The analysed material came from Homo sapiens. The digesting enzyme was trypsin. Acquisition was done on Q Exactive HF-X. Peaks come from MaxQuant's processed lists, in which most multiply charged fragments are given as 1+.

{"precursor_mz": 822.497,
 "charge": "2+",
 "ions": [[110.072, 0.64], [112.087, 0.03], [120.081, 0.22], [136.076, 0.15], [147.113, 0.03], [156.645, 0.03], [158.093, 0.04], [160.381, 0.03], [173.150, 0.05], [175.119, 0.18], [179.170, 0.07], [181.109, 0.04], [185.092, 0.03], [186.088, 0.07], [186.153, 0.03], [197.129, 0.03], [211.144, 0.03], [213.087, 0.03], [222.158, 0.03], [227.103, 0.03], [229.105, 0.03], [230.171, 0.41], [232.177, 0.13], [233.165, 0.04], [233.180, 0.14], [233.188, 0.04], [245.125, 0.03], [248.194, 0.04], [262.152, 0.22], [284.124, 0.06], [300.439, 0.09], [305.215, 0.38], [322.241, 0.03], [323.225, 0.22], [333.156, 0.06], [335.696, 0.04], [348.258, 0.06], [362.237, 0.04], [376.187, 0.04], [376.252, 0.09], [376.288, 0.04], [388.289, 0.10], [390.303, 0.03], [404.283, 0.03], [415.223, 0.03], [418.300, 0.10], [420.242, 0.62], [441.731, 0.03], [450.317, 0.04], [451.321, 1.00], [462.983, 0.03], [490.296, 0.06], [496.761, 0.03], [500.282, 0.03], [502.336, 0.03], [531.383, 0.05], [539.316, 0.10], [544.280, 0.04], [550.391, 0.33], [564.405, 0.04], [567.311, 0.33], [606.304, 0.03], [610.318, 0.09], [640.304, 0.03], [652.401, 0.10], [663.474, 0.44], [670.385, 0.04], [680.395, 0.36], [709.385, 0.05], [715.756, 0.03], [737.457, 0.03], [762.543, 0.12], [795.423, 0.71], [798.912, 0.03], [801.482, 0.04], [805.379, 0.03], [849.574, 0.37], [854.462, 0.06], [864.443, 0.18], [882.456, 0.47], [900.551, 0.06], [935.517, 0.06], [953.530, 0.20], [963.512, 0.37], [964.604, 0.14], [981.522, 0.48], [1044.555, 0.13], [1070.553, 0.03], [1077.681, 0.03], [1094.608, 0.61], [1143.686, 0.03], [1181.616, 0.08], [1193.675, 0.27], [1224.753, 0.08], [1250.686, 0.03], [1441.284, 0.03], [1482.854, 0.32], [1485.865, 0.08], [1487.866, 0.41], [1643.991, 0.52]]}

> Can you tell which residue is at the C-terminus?
K (lysine).

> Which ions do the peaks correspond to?
120.08 is Imm-F, 305.22 is whole tag, 376.19 is int. FID, 415.22 is int. IDSV, 420.24 is b1, 451.32 is y1, 539.32 is a2, 550.39 is y2, 567.31 is b2, 652.40 is a3, 663.47 is y3, 680.40 is b3, 762.54 is y4, 795.42 is b4, 849.57 is y5, 854.46 is a5, 864.44 is b5-18, 882.46 is b5, 953.53 is a6, 963.51 is b6-18, 964.60 is y6, 981.52 is b6, 1077.68 is y7, 1094.61 is b7, 1193.68 is b8, 1224.75 is y8, 1643.99 is precursor

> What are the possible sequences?
[TMTpro]-DFIDSVLVK[TMTpro], probability 0.99

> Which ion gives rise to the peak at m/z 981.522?
You are looking at b6 at m/z 981.522, which corresponds to the first 6 residues (DFIDSV), charge 1+.

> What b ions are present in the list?
b1, b2, b3, b4, b5, b6, b7 and b8.